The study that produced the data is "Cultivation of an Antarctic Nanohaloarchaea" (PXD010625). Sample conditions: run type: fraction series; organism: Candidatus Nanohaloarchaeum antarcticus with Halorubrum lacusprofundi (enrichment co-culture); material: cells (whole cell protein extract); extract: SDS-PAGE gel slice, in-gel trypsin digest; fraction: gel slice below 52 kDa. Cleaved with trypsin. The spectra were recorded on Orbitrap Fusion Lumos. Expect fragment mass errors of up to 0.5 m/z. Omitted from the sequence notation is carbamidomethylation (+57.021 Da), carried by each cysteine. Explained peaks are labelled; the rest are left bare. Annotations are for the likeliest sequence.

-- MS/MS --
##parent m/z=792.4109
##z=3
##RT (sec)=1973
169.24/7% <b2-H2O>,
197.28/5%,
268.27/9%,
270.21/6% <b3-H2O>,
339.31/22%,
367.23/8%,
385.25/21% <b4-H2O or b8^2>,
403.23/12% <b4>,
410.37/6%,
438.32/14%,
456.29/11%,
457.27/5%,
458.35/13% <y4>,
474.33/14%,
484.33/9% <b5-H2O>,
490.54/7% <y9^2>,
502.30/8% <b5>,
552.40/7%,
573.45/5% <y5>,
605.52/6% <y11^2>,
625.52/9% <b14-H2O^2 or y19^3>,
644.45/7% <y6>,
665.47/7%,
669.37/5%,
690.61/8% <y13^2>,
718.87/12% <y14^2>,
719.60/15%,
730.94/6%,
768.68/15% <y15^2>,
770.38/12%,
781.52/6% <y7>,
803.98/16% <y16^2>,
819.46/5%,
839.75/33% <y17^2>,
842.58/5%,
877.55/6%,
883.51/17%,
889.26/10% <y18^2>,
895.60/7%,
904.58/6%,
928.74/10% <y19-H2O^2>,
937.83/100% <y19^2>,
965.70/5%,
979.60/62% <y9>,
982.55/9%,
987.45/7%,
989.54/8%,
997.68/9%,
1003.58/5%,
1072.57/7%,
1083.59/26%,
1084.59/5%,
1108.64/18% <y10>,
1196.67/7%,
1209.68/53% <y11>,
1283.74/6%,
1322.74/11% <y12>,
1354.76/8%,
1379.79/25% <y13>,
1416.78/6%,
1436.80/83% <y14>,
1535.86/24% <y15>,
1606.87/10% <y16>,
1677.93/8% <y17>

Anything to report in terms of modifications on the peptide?
No modification to report.

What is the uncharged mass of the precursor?
With 1.00728 as the proton mass, (m/z − 1.00728) × 3 = 2374.211 Da.

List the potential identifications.
EGTDVPVAAVGGITEPTHADALVR
Estimated probability: 0.99